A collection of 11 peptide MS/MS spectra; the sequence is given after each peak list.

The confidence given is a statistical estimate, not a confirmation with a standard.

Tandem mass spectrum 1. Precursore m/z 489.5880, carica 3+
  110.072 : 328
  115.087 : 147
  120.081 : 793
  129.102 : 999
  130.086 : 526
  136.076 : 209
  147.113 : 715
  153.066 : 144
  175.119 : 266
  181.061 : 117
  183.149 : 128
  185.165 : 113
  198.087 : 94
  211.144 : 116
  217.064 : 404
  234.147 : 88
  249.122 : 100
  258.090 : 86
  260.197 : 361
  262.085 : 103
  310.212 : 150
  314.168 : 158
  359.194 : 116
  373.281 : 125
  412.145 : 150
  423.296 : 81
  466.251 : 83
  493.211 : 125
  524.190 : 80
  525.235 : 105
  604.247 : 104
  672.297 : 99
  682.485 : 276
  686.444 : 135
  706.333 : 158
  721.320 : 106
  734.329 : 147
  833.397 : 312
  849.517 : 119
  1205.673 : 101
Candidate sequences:
* M[Oxidation]NPC[Carbamidomethyl]EHPIVILK | fairly high, 90%
Mods: oxidation on M1 and carbamidomethylation on C4 | Backbone bonds with an ion: 5 of 11 | Precursor neutral mass: 1465.742 Da
Peaks accounted for:
* 147.11 = y(1)
* 260.20 = y(2)
* 373.28 = y(3)
* 682.49 = y(6)
* 1205.67 = y(10)
* 262.09 = b(2)
* 129.10 = y(1)-H2O
* 130.09 = y(1)-NH3
* 198.09 = b(2)-CH4SO
* 310.21 = int PIV
* 423.30 = int PIVI
* 524.19 = int PC[Carbamidomethyl]EH
* 734.33 = int PC[Carbamidomethyl]EHPI
* 110.07 = immonium H

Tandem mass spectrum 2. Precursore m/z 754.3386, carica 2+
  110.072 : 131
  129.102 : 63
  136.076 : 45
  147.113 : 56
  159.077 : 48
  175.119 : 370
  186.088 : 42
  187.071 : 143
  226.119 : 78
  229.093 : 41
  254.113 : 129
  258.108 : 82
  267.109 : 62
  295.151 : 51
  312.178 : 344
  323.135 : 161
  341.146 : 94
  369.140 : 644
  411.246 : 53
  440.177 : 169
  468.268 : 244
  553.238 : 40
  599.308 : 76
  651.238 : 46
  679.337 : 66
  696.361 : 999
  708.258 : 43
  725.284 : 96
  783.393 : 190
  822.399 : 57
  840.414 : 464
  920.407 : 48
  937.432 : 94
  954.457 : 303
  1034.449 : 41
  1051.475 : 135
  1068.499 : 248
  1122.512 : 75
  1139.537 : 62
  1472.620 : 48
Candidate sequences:
* [Gln->pyro-Glu]-QAADANNGSPMGVHR | high, 99%
Mods: cyclisation to pyroglutamate on the N-terminus | Backbone bonds with an ion: 12 of 14 | Precursor neutral mass: 1506.663 Da
Peaks accounted for:
* 175.12 = y(1)
* 312.18 = y(2)
* 411.25 = y(3)
* 468.27 = y(4)
* 599.31 = y(5)
* 696.36 = y(6)
* 783.39 = y(7)
* 840.41 = y(8)
* 954.46 = y(9)
* 1068.50 = y(10)
* 1139.54 = y(11)
* 254.11 = b(3)
* 369.14 = b(4)
* 440.18 = b(5)
* 725.28 = b(8)
* 295.15 = y(2)-NH3
* 679.34 = y(6)-NH3
* 822.40 = y(8)-H2O
* 937.43 = y(9)-NH3
* 1051.48 = y(10)-NH3
* 1122.51 = y(11)-NH3
* 651.24 = b(7)-NH3
* 708.26 = b(8)-NH3
* 226.12 = a(3)
* 341.15 = a(4)
* 159.08 = int AD-CO
* 186.09 = int AN
* 187.07 = int AD
* 229.09 = int NN
* 258.11 = int AAD
* 110.07 = immonium H

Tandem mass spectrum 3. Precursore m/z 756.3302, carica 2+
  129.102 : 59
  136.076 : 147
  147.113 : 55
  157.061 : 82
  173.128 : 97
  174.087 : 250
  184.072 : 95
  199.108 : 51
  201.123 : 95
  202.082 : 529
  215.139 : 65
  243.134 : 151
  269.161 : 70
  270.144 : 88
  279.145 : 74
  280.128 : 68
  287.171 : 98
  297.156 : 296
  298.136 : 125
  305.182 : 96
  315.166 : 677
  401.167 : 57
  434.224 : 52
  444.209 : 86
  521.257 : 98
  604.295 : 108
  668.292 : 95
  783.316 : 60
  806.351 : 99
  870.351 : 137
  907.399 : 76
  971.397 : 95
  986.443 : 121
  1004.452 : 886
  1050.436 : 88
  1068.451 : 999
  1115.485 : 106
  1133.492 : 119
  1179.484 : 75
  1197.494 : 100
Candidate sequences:
* NSLEPTSDM[Oxidation]SEGTK | high, 99%
Mods: oxidation on M9 | Backbone bonds with an ion: 11 of 13 | Precursor neutral mass: 1510.646 Da
Peaks accounted for:
* 147.11 = y(1)
* 305.18 = y(3)
* 434.22 = y(4)
* 521.26 = y(5)
* 668.29 = y(6)
* 783.32 = y(7)
* 870.35 = y(8)
* 971.40 = y(9)
* 1068.45 = y(10)
* 1197.49 = y(11)
* 202.08 = b(2)
* 315.17 = b(3)
* 444.21 = b(4)
* 129.10 = y(1)-H2O
* 604.30 = y(6)-CH4SO
* 806.35 = y(8)-CH4SO
* 907.40 = y(9)-CH4SO
* 1004.45 = y(10)-CH4SO
* 1050.44 = y(10)-H2O
* 1133.49 = y(11)-CH4SO
* 1179.48 = y(11)-H2O
* 184.07 = b(2)-H2O
* 297.16 = b(3)-H2O
* 298.14 = b(3)-NH3
* 174.09 = a(2)
* 287.17 = a(3)
* 173.13 = int SL-CO
* 199.11 = int PT
* 201.12 = int SL
* 215.14 = int LE-CO
* 243.13 = int LE
* 401.17 = int PTSD

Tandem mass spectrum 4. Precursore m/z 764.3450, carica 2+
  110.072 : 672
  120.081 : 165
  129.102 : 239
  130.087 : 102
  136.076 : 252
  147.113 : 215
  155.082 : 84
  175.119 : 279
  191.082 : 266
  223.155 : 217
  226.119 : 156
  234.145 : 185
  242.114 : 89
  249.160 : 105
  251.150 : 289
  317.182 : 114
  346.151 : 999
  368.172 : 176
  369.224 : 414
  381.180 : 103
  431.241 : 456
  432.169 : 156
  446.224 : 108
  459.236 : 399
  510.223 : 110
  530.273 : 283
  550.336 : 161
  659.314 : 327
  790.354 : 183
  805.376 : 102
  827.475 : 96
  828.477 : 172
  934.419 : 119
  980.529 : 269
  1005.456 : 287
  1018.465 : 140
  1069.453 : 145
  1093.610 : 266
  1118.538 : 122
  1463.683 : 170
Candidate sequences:
* [Gln->pyro-Glu]-QPHLAEMLDEM[Oxidation]SK | high, 99%
Mods: cyclisation to pyroglutamate on the N-terminus and oxidation on M11 | Backbone bonds with an ion: 9 of 12 | Precursor neutral mass: 1526.675 Da
Peaks accounted for:
* 147.11 = y(1)
* 234.15 = y(2)
* 381.18 = y(3)
* 510.22 = y(4)
* 1069.45 = y(9)
* 346.15 = b(3)
* 459.24 = b(4)
* 530.27 = b(5)
* 659.31 = b(6)
* 790.35 = b(7)
* 1018.47 = b(9)
* 129.10 = y(1)-H2O
* 130.09 = y(1)-NH3
* 317.18 = y(3)-CH4SO
* 446.22 = y(4)-CH4SO
* 805.38 = y(7)-CH4SO
* 934.42 = y(8)-CH4SO
* 1005.46 = y(9)-CH4SO
* 1118.54 = y(10)-CH4SO
* 191.08 = b(2)-H2O
* 431.24 = a(4)
* 223.16 = int HL-CO
* 251.15 = int HL
* 110.07 = immonium H

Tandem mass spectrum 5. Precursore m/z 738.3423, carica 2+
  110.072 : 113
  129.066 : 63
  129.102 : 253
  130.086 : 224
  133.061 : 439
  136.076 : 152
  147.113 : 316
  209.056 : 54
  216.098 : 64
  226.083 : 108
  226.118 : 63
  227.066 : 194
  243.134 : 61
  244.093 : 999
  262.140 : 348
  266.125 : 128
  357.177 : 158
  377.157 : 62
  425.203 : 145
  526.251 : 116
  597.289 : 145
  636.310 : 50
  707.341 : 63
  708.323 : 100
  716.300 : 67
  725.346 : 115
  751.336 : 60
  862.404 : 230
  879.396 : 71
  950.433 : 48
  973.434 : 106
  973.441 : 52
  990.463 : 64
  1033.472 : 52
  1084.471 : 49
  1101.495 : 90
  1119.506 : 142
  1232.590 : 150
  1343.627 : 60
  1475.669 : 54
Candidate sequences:
* DQLEQHQATYDK | high, 99%
Mods: none | Backbone bonds with an ion: 10 of 11 | Precursor neutral mass: 1474.670 Da
Peaks accounted for:
* 147.11 = y(1)
* 262.14 = y(2)
* 425.20 = y(3)
* 526.25 = y(4)
* 597.29 = y(5)
* 725.35 = y(6)
* 862.40 = y(7)
* 990.46 = y(8)
* 1119.51 = y(9)
* 1232.59 = y(10)
* 244.09 = b(2)
* 357.18 = b(3)
* 751.34 = b(6)
* 879.40 = b(7)
* 950.43 = b(8)
* 129.10 = y(1)-H2O
* 130.09 = y(1)-NH3
* 707.34 = y(6)-H2O
* 708.32 = y(6)-NH3
* 973.44 = y(8)-NH3
* 1101.50 = y(9)-H2O
* 1343.63 = y(11)-NH3
* 226.08 = b(2)-H2O
* 227.07 = b(2)-NH3
* 1033.47 = b(9)-H2O
* 216.10 = a(2)
* 1475.67 = precursor
* 243.13 = int LE
* 266.13 = int QH
* 110.07 = immonium H
* 136.08 = immonium Y

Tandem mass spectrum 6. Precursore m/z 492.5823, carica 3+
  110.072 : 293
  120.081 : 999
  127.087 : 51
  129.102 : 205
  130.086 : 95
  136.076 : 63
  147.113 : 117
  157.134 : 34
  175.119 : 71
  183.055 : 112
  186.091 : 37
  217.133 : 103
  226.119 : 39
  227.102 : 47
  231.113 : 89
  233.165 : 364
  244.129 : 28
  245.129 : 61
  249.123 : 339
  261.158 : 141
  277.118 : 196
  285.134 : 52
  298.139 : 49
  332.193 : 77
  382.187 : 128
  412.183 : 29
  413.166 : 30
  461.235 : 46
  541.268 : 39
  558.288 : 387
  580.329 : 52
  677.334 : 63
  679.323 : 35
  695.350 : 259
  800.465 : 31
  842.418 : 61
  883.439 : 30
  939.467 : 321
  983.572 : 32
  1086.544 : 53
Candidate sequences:
* LFEFPFHPEANK | high, 99%
Mods: none | Backbone bonds with an ion: 9 of 11 | Precursor neutral mass: 1474.725 Da
Peaks accounted for:
* 147.11 = y(1)
* 332.19 = y(3)
* 461.24 = y(4)
* 558.29 = y(5)
* 695.35 = y(6)
* 842.42 = y(7)
* 939.47 = y(8)
* 1086.54 = y(9)
* 261.16 = b(2)
* 129.10 = y(1)-H2O
* 130.09 = y(1)-NH3
* 244.13 = y(2)-NH3
* 677.33 = y(6)-H2O
* 233.17 = a(2)
* 217.13 = int FP-CO
* 227.10 = int PE
* 245.13 = int FP
* 249.12 = int FE-CO
* 277.12 = int FE
* 285.13 = int FH
* 298.14 = int PEA
* 382.19 = int PFH
* 412.18 = int PEAN
* 679.32 = int PFHPEA
* 110.07 = immonium H
* 120.08 = immonium F

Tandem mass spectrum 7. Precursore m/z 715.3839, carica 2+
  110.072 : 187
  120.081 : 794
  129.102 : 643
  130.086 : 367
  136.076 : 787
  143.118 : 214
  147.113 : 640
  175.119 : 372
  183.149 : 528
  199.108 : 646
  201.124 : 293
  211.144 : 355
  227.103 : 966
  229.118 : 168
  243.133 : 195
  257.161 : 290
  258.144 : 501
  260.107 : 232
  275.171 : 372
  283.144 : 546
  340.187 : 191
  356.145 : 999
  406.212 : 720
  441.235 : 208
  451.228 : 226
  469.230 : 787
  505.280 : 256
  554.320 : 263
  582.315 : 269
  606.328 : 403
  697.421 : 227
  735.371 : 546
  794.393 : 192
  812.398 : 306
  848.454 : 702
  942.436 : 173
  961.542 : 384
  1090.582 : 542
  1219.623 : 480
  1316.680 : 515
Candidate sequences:
* LPEELLETVMQK | high, 99%
Mods: none | Backbone bonds with an ion: 11 of 11 | Precursor neutral mass: 1428.753 Da
Peaks accounted for:
* 147.11 = y(1)
* 275.17 = y(2)
* 406.21 = y(3)
* 505.28 = y(4)
* 606.33 = y(5)
* 735.37 = y(6)
* 848.45 = y(7)
* 961.54 = y(8)
* 1090.58 = y(9)
* 1219.62 = y(10)
* 1316.68 = y(11)
* 211.14 = b(2)
* 340.19 = b(3)
* 469.23 = b(4)
* 582.32 = b(5)
* 129.10 = y(1)-H2O
* 130.09 = y(1)-NH3
* 257.16 = y(2)-H2O
* 258.14 = y(2)-NH3
* 183.15 = a(2)
* 441.24 = a(4)
* 554.32 = a(5)
* 199.11 = int PE-CO
* 201.12 = int TV
* 227.10 = int PE
* 243.13 = int EL
* 260.11 = int MQ
* 356.15 = int PEE

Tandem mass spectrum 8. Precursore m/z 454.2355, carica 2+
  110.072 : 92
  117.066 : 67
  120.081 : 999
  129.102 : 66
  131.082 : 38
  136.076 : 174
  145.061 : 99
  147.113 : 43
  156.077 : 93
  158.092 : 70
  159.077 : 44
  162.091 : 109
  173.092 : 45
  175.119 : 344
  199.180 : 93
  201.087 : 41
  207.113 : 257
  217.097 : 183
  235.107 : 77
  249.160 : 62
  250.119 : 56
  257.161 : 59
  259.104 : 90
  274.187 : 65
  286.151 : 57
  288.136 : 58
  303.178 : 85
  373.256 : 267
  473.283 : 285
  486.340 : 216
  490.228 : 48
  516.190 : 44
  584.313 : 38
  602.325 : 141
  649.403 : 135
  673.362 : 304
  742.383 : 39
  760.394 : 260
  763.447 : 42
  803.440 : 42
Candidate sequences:
* FSAEGIGAR | high, 99%
Mods: none | Backbone bonds with an ion: 6 of 8 | Precursor neutral mass: 906.456 Da
Peaks accounted for:
* 175.12 = y(1)
* 303.18 = y(3)
* 473.28 = y(5)
* 602.33 = y(6)
* 673.36 = y(7)
* 760.39 = y(8)
* 235.11 = b(2)
* 158.09 = y(1)-NH3
* 286.15 = y(3)-NH3
* 584.31 = y(6)-H2O
* 742.38 = y(8)-H2O
* 217.10 = b(2)-H2O
* 288.14 = b(3)-H2O
* 207.11 = a(2)
* 131.08 = int SA-CO
* 159.08 = int SA
* 173.09 = int AE-CO
* 201.09 = int AE
* 120.08 = immonium F

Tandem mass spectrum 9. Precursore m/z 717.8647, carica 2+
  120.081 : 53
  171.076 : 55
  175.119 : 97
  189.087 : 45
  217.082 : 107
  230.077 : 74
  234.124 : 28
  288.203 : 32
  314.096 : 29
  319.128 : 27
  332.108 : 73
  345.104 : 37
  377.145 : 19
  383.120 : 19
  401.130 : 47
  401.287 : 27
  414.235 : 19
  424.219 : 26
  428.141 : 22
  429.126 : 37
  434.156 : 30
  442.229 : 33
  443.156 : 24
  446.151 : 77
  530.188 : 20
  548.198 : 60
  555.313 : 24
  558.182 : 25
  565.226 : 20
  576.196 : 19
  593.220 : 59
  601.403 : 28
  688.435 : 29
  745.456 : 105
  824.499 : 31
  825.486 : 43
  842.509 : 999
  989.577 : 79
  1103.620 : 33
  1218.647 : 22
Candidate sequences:
* TDDNFPGSSIILR | high, 99%
Mods: none | Backbone bonds with an ion: 10 of 12 | Precursor neutral mass: 1433.715 Da
Peaks accounted for:
* 175.12 = y(1)
* 288.20 = y(2)
* 401.29 = y(3)
* 601.40 = y(5)
* 688.44 = y(6)
* 745.46 = y(7)
* 842.51 = y(8)
* 989.58 = y(9)
* 1103.62 = y(10)
* 1218.65 = y(11)
* 217.08 = b(2)
* 332.11 = b(3)
* 446.15 = b(4)
* 593.22 = b(5)
* 824.50 = y(8)-H2O
* 825.49 = y(8)-NH3
* 314.10 = b(3)-H2O
* 428.14 = b(4)-H2O
* 429.13 = b(4)-NH3
* 576.20 = b(5)-NH3
* 189.09 = a(2)
* 565.23 = a(5)
* 230.08 = int DN
* 345.10 = int DDN
* 377.15 = int DNF
* 442.23 = int PGSSI
* 555.31 = int PGSSII
* 120.08 = immonium F

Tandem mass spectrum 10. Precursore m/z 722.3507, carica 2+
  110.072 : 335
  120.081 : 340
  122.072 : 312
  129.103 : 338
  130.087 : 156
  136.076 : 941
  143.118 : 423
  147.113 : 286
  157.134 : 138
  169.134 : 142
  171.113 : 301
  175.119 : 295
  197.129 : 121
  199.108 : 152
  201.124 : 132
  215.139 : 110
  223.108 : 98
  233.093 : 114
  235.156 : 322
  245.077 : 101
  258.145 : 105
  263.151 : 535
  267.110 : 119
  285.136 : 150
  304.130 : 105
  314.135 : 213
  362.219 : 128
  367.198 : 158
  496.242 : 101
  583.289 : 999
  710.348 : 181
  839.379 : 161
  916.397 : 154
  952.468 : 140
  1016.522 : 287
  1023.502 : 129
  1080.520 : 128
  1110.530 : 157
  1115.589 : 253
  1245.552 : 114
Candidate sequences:
* AVYSAIDEVEGYK | high, 99%
Mods: none | Backbone bonds with an ion: 8 of 12 | Precursor neutral mass: 1442.687 Da
Peaks accounted for:
* 147.11 = y(1)
* 367.20 = y(3)
* 496.24 = y(4)
* 839.38 = y(7)
* 952.47 = y(8)
* 1023.50 = y(9)
* 1110.53 = y(10)
* 171.11 = b(2)
* 129.10 = y(1)-H2O
* 130.09 = y(1)-NH3
* 143.12 = a(2)
* 136.08 = immonium Y

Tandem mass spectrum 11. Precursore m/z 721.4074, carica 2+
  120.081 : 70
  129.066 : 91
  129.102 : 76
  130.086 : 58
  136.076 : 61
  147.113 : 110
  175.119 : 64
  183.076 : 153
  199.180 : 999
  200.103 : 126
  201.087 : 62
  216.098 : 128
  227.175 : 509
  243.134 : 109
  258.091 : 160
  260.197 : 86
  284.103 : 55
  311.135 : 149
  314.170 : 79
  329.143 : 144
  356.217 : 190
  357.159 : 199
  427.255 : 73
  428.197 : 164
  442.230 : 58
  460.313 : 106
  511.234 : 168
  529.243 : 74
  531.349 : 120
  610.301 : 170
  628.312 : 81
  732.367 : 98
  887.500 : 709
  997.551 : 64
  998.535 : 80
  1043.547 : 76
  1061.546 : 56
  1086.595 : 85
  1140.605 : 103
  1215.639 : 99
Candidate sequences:
* LIEAQPC[Carbamidomethyl]VATVLK | high, 99%
Mods: carbamidomethylation on C7 | Backbone bonds with an ion: 8 of 12 | Precursor neutral mass: 1440.800 Da
Peaks accounted for:
* 147.11 = y(1)
* 260.20 = y(2)
* 460.31 = y(4)
* 531.35 = y(5)
* 887.50 = y(8)
* 1086.60 = y(10)
* 1215.64 = y(11)
* 227.18 = b(2)
* 356.22 = b(3)
* 427.26 = b(4)
* 129.10 = y(1)-H2O
* 130.09 = y(1)-NH3
* 997.55 = y(9)-H2O
* 998.54 = y(9)-NH3
* 199.18 = a(2)
* 183.08 = int EA-H2O
* 200.10 = int AQ
* 201.09 = int EA
* 243.13 = int IE
* 258.09 = int PC[Carbamidomethyl]
* 311.14 = int EAQ-H2O
* 314.17 = int IEA
* 329.14 = int EAQ
* 357.16 = int PC[Carbamidomethyl]V
* 428.20 = int PC[Carbamidomethyl]VA
* 442.23 = int IEAQ
* 529.24 = int PC[Carbamidomethyl]VAT
* 628.31 = int PC[Carbamidomethyl]VATV

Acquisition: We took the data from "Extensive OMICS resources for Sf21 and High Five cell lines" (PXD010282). The study covers Spodoptera frugiperda and Trichoplusia ni. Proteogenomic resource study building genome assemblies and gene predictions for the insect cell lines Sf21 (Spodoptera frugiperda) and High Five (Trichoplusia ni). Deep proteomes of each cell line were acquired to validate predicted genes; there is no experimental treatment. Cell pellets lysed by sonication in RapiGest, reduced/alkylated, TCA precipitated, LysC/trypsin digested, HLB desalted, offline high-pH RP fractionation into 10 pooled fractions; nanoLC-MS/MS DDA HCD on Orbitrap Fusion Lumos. The protease used was trypsin. These are deconvoluted peaks, so an ion of higher charge, the precursor included, can appear at its 1+ m/z.